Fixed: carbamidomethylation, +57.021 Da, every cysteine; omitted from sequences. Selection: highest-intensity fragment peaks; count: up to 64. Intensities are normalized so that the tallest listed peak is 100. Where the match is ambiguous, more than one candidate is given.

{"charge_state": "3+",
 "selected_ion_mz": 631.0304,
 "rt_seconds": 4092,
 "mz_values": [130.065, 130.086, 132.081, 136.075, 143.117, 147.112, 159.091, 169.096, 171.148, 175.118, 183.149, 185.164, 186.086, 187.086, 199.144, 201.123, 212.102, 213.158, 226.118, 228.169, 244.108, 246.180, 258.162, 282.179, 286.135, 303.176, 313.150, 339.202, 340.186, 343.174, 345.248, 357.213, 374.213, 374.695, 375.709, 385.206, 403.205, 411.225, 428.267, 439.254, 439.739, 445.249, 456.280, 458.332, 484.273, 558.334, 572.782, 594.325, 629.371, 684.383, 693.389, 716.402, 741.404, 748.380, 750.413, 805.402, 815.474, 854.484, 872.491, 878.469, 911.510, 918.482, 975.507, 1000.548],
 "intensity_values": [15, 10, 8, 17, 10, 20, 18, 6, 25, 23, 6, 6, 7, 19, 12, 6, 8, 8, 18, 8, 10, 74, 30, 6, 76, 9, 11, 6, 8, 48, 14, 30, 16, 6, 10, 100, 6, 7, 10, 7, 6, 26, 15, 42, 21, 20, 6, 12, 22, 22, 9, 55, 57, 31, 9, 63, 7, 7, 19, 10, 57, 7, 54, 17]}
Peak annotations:
a2	171.148
y1	175.118
b2	199.144
y3	303.176
y4	374.213
y5	445.249
y6	558.334
y7	629.371
y8	716.402
y9	815.474
y10-H2O	854.484
y10	872.491
y12	1000.548
Suggested sequence: VVPNTPALVGAGVSALAAGAR
How sure: very strong, 99%
Formula: C83H143N25O25; Calculated mass: 1890.0687 Da; Order taken from the database: P3-V9, G10-A11, G19-A20
Likely interfering peptide: VWGIGPVVM[+15.9949]MR, charge 2, m/z 630.83; its peaks: b3 343.174, y6 748.380, y7 805.402, y8 918.482, y9 975.507

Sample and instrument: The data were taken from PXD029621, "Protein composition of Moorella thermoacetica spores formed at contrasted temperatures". The sample was taken from Moorella thermoacetica ATCC 39073. Experimental condition: strain: ATCC 39073; material: spores; treatment: sporulation at 55 °C; medium: meat liver agar; extract: total spore protein extract. The digesting enzyme was trypsin. Acquisition details: instrument Exactive Plus, fragmentation HCD.